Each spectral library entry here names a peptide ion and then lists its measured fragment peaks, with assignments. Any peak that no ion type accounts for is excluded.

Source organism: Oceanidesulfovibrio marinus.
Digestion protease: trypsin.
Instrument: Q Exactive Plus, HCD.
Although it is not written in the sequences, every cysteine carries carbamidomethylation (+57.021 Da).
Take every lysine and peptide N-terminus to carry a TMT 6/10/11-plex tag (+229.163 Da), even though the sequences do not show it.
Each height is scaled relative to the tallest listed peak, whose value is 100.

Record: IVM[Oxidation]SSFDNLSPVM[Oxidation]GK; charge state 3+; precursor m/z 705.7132
120.081 -> 36 = immonium F
230.170 -> 36 = cleaved tag
340.203 -> 8 = y4++
343.253 -> 8 = b1
344.163 -> 6 = PVM[Oxidation] internal
356.731 -> 6 = y5-CH4SO++
376.275 -> 100 = y1
388.730 -> 32 = y5++
432.246 -> 10 = y6++
433.297 -> 30 = y2
442.322 -> 6 = b2
516.333 -> 13 = y3-CH4SO
580.331 -> 22 = y3
589.358 -> 10 = b3
712.455 -> 27 = y5-CH4SO
763.416 -> 8 = b5
776.453 -> 20 = y5
799.486 -> 7 = y6-CH4SO
863.482 -> 7 = y6
1025.512 -> 8 = b7
1139.554 -> 9 = b8
Match confidence: 99%

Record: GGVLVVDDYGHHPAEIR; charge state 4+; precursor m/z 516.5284
110.071 -> 19 = immonium H
136.076 -> 9 = immonium Y
167.093 -> 3 = GH-CO internal
169.097 -> 4 = PA internal
171.149 -> 7 = VV-CO internal
175.119 -> 15 = y1
195.088 -> 3 = GH internal
199.144 -> 3 = VV internal
215.102 -> 3 = VD internal
230.170 -> 11 = cleaved tag
275.125 -> 5 = HH internal
288.202 -> 32 = y2
293.171 -> 3 = y5++
330.129 -> 5 = VDD internal
344.212 -> 8 = b2
358.151 -> 2 = YGH internal
361.699 -> 5 = y6++
415.286 -> 17 = a3
430.230 -> 6 = y7++
443.281 -> 67 = b3
458.741 -> 6 = y8++
473.177 -> 3 = DYGH internal
528.370 -> 6 = a4
540.272 -> 15 = y9++
556.365 -> 100 = b4
585.335 -> 60 = y5
597.785 -> 12 = y10++
627.436 -> 4 = a5
646.294 -> 4 = y11-H2O++
655.299 -> 25 = y11++
655.433 -> 37 = b5
704.833 -> 17 = y12++
722.393 -> 26 = y6
754.368 -> 4 = y13++
859.455 -> 4 = y7
916.474 -> 5 = y8
Match confidence: 99%

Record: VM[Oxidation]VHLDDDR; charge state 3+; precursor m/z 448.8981
110.072 -> 100 = immonium H
112.087 -> 6 = immonium R-NH3
158.092 -> 7 = y1-NH3
175.119 -> 47 = y1
230.170 -> 12 = cleaved tag
273.119 -> 3 = y2-NH3
290.145 -> 52 = y2
301.243 -> 19 = a1
329.238 -> 13 = b1
356.704 -> 10 = b4++
385.675 -> 10 = y6++
405.173 -> 12 = y3
412.275 -> 14 = b2-CH4SO
427.564 -> 28 = p-CH4SO+++
470.760 -> 4 = b6++
476.273 -> 15 = b2
481.203 -> 2 = HLDD internal
511.343 -> 34 = b3-CH4SO
520.199 -> 25 = y4
528.273 -> 4 = b7++
547.348 -> 8 = a3
575.342 -> 13 = b3
633.283 -> 35 = y5
648.403 -> 3 = b4-CH4SO
712.402 -> 3 = b4
770.339 -> 6 = y6
Match confidence: 99%

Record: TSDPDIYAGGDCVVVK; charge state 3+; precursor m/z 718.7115
133.043 -> 19 = immonium C(cam)
136.076 -> 83 = immonium Y
230.170 -> 89 = cleaved tag
301.114 -> 11 = AGGD internal
331.216 -> 12 = b1
376.275 -> 100 = y1
475.343 -> 83 = y2
533.276 -> 36 = b3
574.412 -> 83 = y3
673.480 -> 16 = y4
745.356 -> 43 = b5
858.441 -> 55 = b6
1021.504 -> 22 = b7
1062.588 -> 16 = y8
1092.541 -> 14 = b8
Match confidence: 99%